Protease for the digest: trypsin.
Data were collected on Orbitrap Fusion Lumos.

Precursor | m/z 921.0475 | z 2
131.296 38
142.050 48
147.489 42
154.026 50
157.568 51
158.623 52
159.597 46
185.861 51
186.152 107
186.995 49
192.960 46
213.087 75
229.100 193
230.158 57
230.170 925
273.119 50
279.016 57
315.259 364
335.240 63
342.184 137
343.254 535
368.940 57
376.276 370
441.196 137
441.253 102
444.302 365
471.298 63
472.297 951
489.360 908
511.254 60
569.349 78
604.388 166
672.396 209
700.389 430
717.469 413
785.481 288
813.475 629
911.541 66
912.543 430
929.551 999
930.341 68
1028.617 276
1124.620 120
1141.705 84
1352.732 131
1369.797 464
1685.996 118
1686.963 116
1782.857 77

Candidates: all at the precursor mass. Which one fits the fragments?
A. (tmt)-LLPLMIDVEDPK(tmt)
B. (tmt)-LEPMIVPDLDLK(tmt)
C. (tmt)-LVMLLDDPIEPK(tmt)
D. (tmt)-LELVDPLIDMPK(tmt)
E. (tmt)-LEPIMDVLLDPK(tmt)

Answer: B
Matches among the b and y ions: 2 for A, 16 for B, 3 for C, 4 for D and 7 for E.

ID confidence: 99%
Fragment annotation: 213.087 = int(PD), 229.100 = int(PM), 230.170 = cleaved tag, 315.259 = a1, 342.184 = int(PMI), 343.254 = b1, 376.276 = y1, 441.196 = int(PDLD), 441.253 = int(PMIV), 444.302 = a2, 472.297 = b2, 489.360 = y2, 569.349 = b3, 604.388 = y3, 672.396 = a4, 700.389 = b4, 717.469 = y4, 785.481 = a5, 813.475 = b5, 911.541 = y6-H2O, 912.543 = b6, 929.551 = y6, 1028.617 = y7, 1124.620 = b8, 1141.705 = y8, 1352.732 = b10, 1369.797 = y10